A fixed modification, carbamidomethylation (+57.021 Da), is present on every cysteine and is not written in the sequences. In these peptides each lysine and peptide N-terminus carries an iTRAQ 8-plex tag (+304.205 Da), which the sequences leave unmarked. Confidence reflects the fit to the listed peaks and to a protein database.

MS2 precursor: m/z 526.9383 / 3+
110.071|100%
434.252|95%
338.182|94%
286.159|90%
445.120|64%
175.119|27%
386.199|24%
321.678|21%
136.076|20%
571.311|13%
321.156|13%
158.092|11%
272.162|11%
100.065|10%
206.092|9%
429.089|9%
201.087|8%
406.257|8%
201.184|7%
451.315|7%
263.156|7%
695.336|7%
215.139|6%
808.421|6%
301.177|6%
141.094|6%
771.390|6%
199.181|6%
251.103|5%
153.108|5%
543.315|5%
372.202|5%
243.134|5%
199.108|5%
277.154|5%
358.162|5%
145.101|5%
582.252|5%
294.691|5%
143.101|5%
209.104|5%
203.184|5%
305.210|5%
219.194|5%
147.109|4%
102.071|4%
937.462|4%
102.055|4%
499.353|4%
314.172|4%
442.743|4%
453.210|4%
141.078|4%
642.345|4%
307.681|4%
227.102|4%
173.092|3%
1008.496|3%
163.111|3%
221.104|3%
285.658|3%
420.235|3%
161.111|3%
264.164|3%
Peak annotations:
imm(E)	102.06
imm(H)	110.07
imm(Y)	136.08
y1-NH3	158.09
internal-AE-CO	173.09
y1	175.12
internal-AE	201.09
internal-HA	209.10
internal-EL-CO	215.14
y3^2	227.10
internal-EL	243.13
b2-H2O^2	277.15
b2^2	286.16
whole tag	305.21
internal-AEL	314.17
y2-NH3	321.16
b3^2	321.68
y2	338.18
internal-IED	358.16
b4^2	386.20
a1	406.26
b1	434.25
b5^2	442.74
y3	453.21
a2	543.32
b2	571.31
y4	582.25
b3	642.35
y5	695.34
b4	771.39
y6	808.42
y7	937.46
y8	1008.50
Interpretation: EHAELIEDYR
Est. probability: 99%
Theoretical neutral mass: 1577.7992 Da
Precursor mass error: -3.9 ppm
Backbone bonds with an ion: 9 of 9
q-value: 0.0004

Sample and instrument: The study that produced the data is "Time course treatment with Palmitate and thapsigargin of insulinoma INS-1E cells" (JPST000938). The sample derives from Rattus rattus. Sample details: material: INS-1E insulinoma cells; strain: INS-1E. The proteins underwent trypsin digestion. How were the spectra acquired? On LTQ Orbitrap Velos, using HCD.